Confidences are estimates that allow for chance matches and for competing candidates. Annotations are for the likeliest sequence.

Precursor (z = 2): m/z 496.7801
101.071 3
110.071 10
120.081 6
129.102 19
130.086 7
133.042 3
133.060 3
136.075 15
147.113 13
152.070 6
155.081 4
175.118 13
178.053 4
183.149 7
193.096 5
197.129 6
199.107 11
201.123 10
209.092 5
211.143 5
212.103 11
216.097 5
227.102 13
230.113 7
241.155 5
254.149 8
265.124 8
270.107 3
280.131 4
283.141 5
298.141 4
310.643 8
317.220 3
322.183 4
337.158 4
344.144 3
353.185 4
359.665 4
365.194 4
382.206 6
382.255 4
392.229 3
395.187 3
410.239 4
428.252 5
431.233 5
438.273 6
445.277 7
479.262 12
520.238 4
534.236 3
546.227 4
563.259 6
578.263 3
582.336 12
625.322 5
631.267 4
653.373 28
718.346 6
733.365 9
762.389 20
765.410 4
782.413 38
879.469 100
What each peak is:
| m/z | ion |
|---|---|
| 147.113 | y1 +K |
| 317.220 | y3 +GL |
| 445.277 | y4 +Q |
| 582.336 | y5 +H |
| 653.373 | y6 +A |
| 782.413 | y7 +E |
| 879.469 | y8 +P |
| 211.143 | b2 +LP |
| 733.365 | b7 |
| 129.102 | y1-H2O |
| 130.086 | y1-NH3 |
| 428.252 | y4-NH3 |
| 431.233 | y8-H2O++ |
| 183.149 | a2 |
| 199.107 | internal PE-CO |
| 209.092 | internal PE-H2O |
| 227.102 | internal PE |
| 280.131 | internal PEA-H2O |
| 298.141 | internal PEA |
| 563.259 | internal PEAHQ |
| 101.071 | immonium Q |
| 110.071 | immonium H |
Possible sequences:
* LPEAHQGLK [secure]
Mods: none
Precursor mass error: +0.6 ppm
Cleavages seen: 8 of 8
Protein's organism: Mus musculus
Order not shown by the fragments: none

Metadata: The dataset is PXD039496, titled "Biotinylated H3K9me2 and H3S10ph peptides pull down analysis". Species of origin: Mus musculus. Experimental condition: strain: EGFP-SSC cell line; material: spermatogonial stem cell lysate; treatment: H3K9me2 peptide bait; time: 48 h differentiation co-culture; extract: biotin-streptavidin peptide pull-down, on-bead digest. Protease used: trypsin. Acquisition instrument: Orbitrap Fusion Lumos. Fragment m/z values are singly charged equivalents where a charge could be assigned, and as recorded otherwise.